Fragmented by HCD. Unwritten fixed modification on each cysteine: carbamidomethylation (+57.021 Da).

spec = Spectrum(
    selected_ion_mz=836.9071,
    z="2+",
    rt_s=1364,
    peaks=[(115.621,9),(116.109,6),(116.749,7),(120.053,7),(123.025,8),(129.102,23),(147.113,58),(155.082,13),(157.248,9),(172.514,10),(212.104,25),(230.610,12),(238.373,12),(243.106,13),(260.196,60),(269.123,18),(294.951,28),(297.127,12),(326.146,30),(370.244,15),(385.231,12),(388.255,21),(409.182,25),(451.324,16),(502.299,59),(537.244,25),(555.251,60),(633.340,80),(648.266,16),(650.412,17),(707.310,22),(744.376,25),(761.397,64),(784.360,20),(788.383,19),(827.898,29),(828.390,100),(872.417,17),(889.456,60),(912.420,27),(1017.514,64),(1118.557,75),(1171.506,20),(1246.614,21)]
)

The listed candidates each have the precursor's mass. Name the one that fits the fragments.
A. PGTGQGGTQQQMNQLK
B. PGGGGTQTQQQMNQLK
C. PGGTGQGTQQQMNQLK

The answer is B. The number of matched b and y ions is 15 for A, 19 for B and 16 for C.

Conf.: 0.99
Explained peaks: 129.102 y1-H2O, 147.113 y1, 155.082 b2, 212.104 b3, 260.196 y2, 269.123 b4, 326.146 b5, 370.244 y3-H2O, 388.255 y3, 409.182 b6-H2O, 502.299 y4, 537.244 b7-H2O, 555.251 b7, 633.340 y5, 744.376 y6-NH3, 761.397 y6, 784.360 b9, 788.383 y15^2, 827.898 precursor-H2O^2, 828.390 precursor-NH3^2, 872.417 y7-NH3, 889.456 y7, 912.420 b10, 1017.514 y8, 1118.557 y9, 1171.506 b12, 1246.614 y10